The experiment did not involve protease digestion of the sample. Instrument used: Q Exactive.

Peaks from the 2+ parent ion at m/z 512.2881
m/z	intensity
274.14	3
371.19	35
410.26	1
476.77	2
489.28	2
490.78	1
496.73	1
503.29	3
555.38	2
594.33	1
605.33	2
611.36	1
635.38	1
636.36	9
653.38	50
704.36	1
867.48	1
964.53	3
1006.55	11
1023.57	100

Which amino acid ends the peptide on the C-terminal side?
Alanine [A].

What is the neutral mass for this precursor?
M = (m/z − 1.00728) × 2 = 1022.562 Da.

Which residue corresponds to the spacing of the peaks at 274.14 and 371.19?
Subtraction gives 97.05, which matches the residue mass of proline (P) (97.05).

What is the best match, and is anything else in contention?
RPRKDPPSA - very strong, 99%

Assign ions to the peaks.
mz,ion
274.14,y3
371.19,y4
410.26,b3
503.29,precursor-H2O++
594.33,PRKDP internal
635.38,b5-H2O
636.36,b5-NH3
653.38,b5
867.48,y8
1023.57,precursor

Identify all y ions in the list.
y3, y4 and y8.

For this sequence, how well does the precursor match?
The calculated value is m/z 512.2883, and the resulting error is -0.5 ppm.

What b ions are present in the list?
b3 and b5.

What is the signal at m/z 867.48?
The ion y8 accounts for m/z 867.48: the last 8 residues (PRKDPPSA), charge 1+.